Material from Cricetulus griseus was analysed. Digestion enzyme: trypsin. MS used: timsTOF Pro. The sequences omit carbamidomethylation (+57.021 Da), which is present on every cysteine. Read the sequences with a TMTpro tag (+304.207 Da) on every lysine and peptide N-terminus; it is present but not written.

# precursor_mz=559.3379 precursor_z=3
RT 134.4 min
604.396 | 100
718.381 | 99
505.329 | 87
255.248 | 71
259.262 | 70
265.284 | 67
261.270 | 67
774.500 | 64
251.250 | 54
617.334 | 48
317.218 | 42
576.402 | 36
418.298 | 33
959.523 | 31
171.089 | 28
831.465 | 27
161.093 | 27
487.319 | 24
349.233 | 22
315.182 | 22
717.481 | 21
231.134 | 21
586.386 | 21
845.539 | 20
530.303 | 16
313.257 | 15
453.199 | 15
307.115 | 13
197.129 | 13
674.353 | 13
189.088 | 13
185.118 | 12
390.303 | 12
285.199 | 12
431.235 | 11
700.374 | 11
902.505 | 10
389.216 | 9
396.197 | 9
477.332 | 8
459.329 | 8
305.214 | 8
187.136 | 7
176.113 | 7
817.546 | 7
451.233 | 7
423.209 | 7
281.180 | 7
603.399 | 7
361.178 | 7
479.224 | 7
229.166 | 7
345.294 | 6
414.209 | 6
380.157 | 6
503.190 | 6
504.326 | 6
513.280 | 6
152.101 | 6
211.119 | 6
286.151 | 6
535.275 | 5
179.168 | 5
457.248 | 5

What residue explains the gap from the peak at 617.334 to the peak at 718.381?
Measured gap 101.047 versus residue mass 101.048: a match to threonine (T).

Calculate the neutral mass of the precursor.
1674.992 Da. Working: subtract the proton mass 1.00728 from the m/z, then multiply by 3.

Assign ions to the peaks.
431.235 = y3+; 530.303 = y4+; 617.334 = y5+; 718.381 = y6+; 831.465 = y7+; 902.505 = y8+; 959.523 = y9+; 418.298 = b1+; 505.329 = b2+; 604.396 = b3+; 717.481 = b4+; 774.500 = b5+; 845.539 = b6+; 286.151 = y2-NH3+; 414.209 = y3-NH3+; 513.280 = y4-NH3+; 700.374 = y6-H2O+; 487.319 = b2-H2O+; 586.386 = b3-H2O+; 390.303 = a1+; 477.332 = a2+; 576.402 = a3+; 817.546 = a6+; 161.093 = TS-CO internal; 189.088 = TS internal; 305.214 = tag ion

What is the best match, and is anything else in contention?
LSVLGAITSVQQR
Chance of being right: 99%
Not ruled out: nothing close

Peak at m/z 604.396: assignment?
The peak at m/z 604.396 is assigned to b3+, which represents the first 3 residues (LSV), charge 1+.